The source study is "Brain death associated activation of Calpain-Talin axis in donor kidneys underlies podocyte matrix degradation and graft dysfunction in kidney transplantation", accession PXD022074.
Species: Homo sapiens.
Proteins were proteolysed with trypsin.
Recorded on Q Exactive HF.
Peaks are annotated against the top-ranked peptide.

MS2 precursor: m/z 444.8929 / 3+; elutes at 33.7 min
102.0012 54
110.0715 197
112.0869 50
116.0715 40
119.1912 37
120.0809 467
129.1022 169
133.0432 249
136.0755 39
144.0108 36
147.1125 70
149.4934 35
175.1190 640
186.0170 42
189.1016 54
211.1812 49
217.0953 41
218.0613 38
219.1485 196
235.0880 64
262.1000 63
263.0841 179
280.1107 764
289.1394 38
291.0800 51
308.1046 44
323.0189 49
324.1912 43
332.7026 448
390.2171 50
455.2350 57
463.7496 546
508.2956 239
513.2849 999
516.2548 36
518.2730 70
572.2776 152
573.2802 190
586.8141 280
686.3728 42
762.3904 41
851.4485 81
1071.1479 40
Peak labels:
110.07 → Imm-H
112.09 → Imm-R-NH3
120.08 → Imm-F
133.04 → a1
175.12 → y1
280.11 → a2
308.10 → b2
324.19 → y5-NH3 2+
332.70 → y5 2+
390.22 → y6 2+
455.24 → y7-NH3 2+
463.75 → y7 2+
508.30 → y4
513.28 → y8 2+
516.25 → int FDRP
518.27 → int VFDR
586.81 → y9 2+
762.39 → y6-NH3
Ranking:
* C[+57.0215]FVFDRPVHR | 99%
Modifications: carbamidomethylation on C1
Mass error: +0.9 ppm
Explained intensity: 74%
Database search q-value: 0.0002
Protein: Guanylate-binding protein 1 (GBP1, P32455)
Protein positions: 235-244
Species: Homo sapiens
Stretches of unproven order: P7-H9